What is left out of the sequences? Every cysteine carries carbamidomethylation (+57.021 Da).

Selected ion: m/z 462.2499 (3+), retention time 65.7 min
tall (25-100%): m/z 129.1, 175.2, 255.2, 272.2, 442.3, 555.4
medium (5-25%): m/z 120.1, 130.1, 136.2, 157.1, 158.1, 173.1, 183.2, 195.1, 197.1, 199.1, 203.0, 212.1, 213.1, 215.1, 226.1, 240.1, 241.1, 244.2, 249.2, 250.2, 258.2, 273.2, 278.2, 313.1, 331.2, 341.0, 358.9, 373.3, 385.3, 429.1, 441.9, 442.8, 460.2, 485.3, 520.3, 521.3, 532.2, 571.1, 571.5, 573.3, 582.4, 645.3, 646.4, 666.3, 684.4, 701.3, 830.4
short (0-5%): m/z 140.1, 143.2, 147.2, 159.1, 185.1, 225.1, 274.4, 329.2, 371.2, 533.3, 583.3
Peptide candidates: {"SDKELQELGLPR": "99%"}
Molecular formula: C59H101N17O21 | Calculated monoisotopic mass: 1383.7358 Da | Explained intensity: 49% | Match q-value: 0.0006 | Organism: Prymnesium parvum | Order taken from the database: S1-D2
Peak annotations: {"175.2": "y1", "272.2": "y2", "385.3": "y3", "442.3": "y4", "555.4": "y5", "684.4": "y6", "203.0": "b2", "331.2": "b3", "460.2": "b4", "573.3": "b5", "701.3": "b6", "830.4": "b7", "157.1": "y1-18", "255.2": "y2-17", "185.1": "b2-18", "313.1": "b3-18"}

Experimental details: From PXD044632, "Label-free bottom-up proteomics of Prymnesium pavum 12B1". This sample is of Prymnesium parvum origin. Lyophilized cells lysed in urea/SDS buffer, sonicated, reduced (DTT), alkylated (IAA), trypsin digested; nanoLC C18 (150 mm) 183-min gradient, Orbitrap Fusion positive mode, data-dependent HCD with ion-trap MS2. The sample was digested using trypsin. Mass spectrometer: Orbitrap Fusion. Fragmentation method: HCD. Fragments were measured at unit resolution, so match them within 0.5 m/z.